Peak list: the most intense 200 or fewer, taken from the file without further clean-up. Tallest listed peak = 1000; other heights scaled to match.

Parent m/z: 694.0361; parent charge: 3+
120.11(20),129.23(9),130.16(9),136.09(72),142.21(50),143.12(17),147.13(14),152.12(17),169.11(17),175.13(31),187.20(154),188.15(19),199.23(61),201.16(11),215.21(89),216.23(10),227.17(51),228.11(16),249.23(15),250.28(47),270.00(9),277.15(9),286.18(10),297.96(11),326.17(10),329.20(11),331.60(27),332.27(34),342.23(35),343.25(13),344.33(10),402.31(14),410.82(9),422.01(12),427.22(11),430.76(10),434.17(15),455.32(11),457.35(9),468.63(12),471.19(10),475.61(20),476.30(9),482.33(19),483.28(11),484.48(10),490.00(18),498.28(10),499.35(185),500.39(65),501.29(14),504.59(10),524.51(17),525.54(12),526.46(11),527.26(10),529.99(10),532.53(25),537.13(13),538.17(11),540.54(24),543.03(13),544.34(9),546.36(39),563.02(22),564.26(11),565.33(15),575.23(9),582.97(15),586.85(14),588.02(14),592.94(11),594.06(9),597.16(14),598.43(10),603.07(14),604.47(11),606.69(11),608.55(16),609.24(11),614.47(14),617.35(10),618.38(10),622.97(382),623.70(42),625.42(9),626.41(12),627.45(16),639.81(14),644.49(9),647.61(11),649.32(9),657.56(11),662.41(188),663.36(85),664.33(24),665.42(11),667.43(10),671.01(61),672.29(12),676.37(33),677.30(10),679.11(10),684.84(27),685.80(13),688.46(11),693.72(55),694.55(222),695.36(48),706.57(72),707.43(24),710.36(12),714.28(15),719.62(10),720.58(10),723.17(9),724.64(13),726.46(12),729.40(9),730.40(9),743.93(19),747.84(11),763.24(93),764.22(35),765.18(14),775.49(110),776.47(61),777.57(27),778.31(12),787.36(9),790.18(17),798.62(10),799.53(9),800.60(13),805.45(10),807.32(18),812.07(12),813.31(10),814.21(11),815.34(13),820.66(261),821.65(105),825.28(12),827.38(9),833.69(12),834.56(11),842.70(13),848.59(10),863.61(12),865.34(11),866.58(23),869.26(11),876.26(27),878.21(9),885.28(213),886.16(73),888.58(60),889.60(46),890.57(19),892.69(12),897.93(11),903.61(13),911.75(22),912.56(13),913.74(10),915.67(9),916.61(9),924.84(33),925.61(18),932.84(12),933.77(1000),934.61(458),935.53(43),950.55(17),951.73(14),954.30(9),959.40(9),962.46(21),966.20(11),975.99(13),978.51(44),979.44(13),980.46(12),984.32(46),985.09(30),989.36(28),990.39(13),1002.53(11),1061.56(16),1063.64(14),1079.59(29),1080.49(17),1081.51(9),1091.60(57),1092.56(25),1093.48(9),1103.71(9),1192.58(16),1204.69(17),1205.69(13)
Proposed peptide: ITPEDLASETLLIYPVQR with a sodium ion in place of a proton (+21.982 Da) (unlocalised)
Est. probability: 0.90
Neutral mass: 2079.086 Da
Assignments: 933.77 (y16 2+), 820.66 (y14 2+), 885.28 (y15 2+), 662.41 (y5), 499.35 (y4), 187.20 (a2), 775.49 (y6), 763.24 (y13 2+), 215.21 (b2), 663.36 (y5 isotope), 136.09 (immonium Y), 706.57 (y12 2+), 500.39 (y4 isotope), 671.01 (y11 2+), 776.47 (y6 isotope), 888.58 (y7), 250.28 (y4 2+), 978.51 (b9), 175.13 (y1), 1079.59 (b10), 1080.49 (b10 isotope), 979.44 (b9 isotope)

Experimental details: Digestion: trypsin. How were the spectra acquired? On Orbitrap Fusion, using HCD. The fragment scans are low resolution (about ±0.5 m/z).